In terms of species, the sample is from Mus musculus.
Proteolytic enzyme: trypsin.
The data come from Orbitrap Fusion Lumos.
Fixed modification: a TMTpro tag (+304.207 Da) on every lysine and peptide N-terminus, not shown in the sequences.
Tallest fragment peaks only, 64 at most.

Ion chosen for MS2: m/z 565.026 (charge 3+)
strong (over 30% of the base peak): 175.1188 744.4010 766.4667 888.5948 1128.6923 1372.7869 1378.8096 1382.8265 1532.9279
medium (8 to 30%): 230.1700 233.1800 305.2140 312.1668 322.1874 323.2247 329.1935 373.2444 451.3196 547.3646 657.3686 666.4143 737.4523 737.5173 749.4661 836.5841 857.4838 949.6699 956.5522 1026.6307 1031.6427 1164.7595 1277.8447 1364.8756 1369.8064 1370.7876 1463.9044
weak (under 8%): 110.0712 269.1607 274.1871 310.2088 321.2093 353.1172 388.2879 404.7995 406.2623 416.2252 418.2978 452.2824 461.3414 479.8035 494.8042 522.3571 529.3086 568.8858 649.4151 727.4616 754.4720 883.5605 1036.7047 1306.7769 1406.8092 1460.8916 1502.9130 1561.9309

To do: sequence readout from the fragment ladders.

The precursor, m/z 565.026 with charge state 3+, has neutral mass 1692.056 Da.

y ladder (C-terminus first), start = water + proton (19.018):
y1 175.1188: +156.1010 = R
y3 329.1935: +154.0747 = maybe G + P; order not shown
y4 416.2252: +87.0317 = S
y5 529.3086: +113.0834 = L/I
y? 657.3686: +128.0600 = maybe Q, or A + G; order not shown
y? 744.4010: +87.0324 = S
y? 857.4838: +113.0828 = L/I
y? 956.5522: +99.0684 = V
Step from the last y ion to MH+: 736.51 = K(+304.21) with the terminal +304.21

The b series goes from the N-terminus, and its starting value is a proton (1.007):
b1 737.5173: +736.5100 = K(+304.21) with the terminal +304.21
b2 836.5841: +99.0668 = V
b3 949.6699: +113.0858 = L/I
b4 1036.7047: +87.0348 = S
b? 1164.7595: +128.0548 = maybe Q, or A + G; order not shown
b? 1277.8447: +113.0852 = L/I
b? 1364.8756: +87.0309 = S
What is left from the last b ion to MH+ less water: 310.18 = residues not identified by this step

These singly charged ions give only part of the sequence: KVLS[gap 128.0548]LS[gap 154.0747]R. L stands for leucine or isoleucine, which have the same mass.

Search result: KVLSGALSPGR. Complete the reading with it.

128.0548: GA, 128.059 by calculation
154.0747: PG, 154.074 by calculation
Calculated mass 1692.054 Da; observed 1692.056 Da.

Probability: 0.99
Interpreted peaks: 744.4010 -> y8 | 175.1188 -> y1 | 1164.7595 -> b6 | 956.5522 -> y10 | 312.1668 -> y3-NH3 | 857.4838 -> y9 | 737.5173 -> b1 | 1277.8447 -> b7 | 1364.8756 -> b8 | 305.2140 -> tag ion | 836.5841 -> b2 | 329.1935 -> y3 | 949.6699 -> b3 | 657.3686 -> y7 | 547.3646 -> b5(2+) | 1036.7047 -> b4 | 416.2252 -> y4 | 529.3086 -> y5